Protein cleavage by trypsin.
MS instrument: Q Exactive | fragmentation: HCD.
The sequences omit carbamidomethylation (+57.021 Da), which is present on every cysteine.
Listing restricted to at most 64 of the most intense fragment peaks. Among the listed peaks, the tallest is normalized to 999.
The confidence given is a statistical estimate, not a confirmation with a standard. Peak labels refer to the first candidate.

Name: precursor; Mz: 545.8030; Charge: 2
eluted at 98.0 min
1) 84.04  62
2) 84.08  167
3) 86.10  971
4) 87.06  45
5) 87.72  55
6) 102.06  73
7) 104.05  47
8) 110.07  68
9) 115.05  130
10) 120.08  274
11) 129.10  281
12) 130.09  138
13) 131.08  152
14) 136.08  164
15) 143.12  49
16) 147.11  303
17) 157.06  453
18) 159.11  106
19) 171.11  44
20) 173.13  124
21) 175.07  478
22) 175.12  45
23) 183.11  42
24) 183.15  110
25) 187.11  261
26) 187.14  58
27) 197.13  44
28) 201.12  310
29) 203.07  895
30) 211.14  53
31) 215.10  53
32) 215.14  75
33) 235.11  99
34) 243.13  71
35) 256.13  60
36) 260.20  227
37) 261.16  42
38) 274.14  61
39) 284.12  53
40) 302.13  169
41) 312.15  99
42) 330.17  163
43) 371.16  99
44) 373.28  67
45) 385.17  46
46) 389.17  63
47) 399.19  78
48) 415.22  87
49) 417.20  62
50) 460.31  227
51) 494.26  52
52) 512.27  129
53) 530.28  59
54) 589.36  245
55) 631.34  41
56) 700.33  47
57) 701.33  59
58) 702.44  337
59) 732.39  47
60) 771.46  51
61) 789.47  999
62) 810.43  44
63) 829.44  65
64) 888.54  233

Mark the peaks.
imm E-H2O (84.04); imm K-NH3 (84.08); imm L/I (86.10); imm E (102.06); y1-H2O (129.10); y1-NH3 (130.09); y1 (147.11); int(VS-CO) (159.11); int(SL-CO) (173.13); a2 (175.07); int(SL-H2O) (183.11); int(VS) (187.11); int(SL) (201.12); b2 (203.07); int(DV) (215.10); int(LE-CO) (215.14); int(LE) (243.13); y2 (260.20); a3 (274.14); b3-H2O (284.12); b3 (302.13); int(SLE-H2O) (312.15); int(SLE) (330.17); b4-H2O (371.16); y3 (373.28); b4 (389.17); int(DVSL) (415.22); int(SLES) (417.20); y4 (460.31); y5 (589.36); y6 (702.44); y7-H2O (771.46); y7 (789.47); y8 (888.54)

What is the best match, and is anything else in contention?
SDVSLESLLK [near certain]

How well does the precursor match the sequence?
The error is -0.3 ppm relative to the theoretical m/z of 545.8032.